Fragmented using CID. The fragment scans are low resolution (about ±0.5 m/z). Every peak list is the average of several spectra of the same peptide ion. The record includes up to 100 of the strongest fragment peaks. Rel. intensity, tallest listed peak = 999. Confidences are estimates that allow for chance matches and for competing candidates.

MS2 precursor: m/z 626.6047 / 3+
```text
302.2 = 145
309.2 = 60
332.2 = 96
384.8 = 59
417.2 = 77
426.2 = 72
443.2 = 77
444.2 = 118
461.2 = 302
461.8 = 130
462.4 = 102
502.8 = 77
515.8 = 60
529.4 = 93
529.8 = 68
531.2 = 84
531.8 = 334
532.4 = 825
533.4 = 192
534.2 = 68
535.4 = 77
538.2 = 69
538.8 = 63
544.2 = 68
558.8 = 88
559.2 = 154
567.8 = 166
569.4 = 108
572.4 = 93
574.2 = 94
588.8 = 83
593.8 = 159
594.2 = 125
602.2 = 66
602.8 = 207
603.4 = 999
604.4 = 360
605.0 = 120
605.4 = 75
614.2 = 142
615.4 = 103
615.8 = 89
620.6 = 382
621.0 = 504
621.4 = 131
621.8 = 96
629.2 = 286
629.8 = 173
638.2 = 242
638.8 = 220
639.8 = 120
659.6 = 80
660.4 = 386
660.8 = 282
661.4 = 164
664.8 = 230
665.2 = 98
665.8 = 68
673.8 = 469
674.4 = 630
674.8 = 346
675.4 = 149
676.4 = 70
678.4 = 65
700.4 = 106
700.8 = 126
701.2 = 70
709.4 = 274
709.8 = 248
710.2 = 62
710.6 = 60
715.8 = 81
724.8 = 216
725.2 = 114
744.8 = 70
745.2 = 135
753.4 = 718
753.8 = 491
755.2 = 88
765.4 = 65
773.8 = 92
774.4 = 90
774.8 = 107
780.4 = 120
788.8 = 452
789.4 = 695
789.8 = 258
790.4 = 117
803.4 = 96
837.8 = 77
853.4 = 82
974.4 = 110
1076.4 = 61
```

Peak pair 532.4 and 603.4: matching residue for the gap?
Peak-to-peak difference 71.0; matches alanine (A), residue mass 71.0.

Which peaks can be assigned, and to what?
603.4 [y6], 532.4 [y5], 753.4 [y15++], 674.4 [y7], 621.0 [precursor-H2O+++], 673.8 [b14++], 788.8 [y16++], 660.4 [y13++], 604.4 [y6 isotope], 461.2 [y4], 709.4 [b15++], 724.8 [y14++], 602.8 [b12++], 533.4 [y5 isotope], 559.2 [b6], 302.2 [b3], 745.2 [b8], 332.2 [y3], 803.4 [y8], 773.8 [b16++], 853.4 [y17++], 443.2 [y4-H2O], 538.2 [b11++]

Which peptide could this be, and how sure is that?
DGEAGEGEKSDEAAAEQGK - 99%

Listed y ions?
y3, y4, y5, y6, y7, y8, y13, y14, y15, y16 and y17.

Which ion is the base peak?
The signal at m/z 603.4 corresponds to y6, namely the last 6 residues (AAEQGK), charge 1+.

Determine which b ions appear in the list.
b3, b6, b8, b11, b12, b14, b15 and b16.

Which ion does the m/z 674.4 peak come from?
The ion at m/z 674.4 is y7, corresponding to the last 7 residues (AAAEQGK), charge 1+.